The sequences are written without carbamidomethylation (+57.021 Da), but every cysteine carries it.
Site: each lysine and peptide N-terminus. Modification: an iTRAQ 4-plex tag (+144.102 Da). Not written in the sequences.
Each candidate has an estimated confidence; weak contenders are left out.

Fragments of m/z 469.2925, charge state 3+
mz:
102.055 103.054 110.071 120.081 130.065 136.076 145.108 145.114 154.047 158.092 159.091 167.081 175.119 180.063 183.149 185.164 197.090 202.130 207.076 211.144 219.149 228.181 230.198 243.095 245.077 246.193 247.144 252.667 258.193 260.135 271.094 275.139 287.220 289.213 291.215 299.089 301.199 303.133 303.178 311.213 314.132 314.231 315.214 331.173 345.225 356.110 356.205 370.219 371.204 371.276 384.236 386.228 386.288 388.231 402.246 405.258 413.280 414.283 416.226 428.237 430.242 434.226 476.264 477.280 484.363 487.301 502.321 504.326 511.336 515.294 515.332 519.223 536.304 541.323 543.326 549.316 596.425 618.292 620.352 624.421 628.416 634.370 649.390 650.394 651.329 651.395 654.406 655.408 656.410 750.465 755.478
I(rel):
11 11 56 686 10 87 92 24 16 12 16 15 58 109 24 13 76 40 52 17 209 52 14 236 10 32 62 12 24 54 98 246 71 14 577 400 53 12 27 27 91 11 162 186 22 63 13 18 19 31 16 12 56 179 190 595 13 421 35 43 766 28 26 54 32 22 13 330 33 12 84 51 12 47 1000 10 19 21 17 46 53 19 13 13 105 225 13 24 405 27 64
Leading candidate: DAVLLVFVNK
Estimated confidence: almost certain
Mods: only the fixed ones; Theoretical neutral mass: 1404.8584 Da; Mass error: -2.0 ppm; Matched intensity: 62%; Backbone bonds with an ion: 9 of 9; Organism: Mus musculus; Measured neutral mass: 1404.856 Da
Annotated peaks:
mz,ion
291.215,y1
405.258,y2
504.326,y3
252.667,y3(2+)
651.395,y4
750.465,y5
260.135,b1
331.173,b2
430.242,b3
543.326,b4
656.410,b5
755.478,b6
388.231,y2-17
487.301,y3-17
634.370,y4-17
303.178,a2
402.246,a3
515.332,a4
628.416,a5
219.149,int. VF-28
247.144,int. VF
120.081,Imm-F
145.108,cleaved tag

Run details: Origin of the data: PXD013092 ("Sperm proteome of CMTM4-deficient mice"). In terms of species, the sample is from Mus musculus. Conditions of this sample: material: sperm; itraq mix: Cmtm4 knockout and wild type. The enzyme used for digestion was trypsin. Acquisition was done on Q Exactive.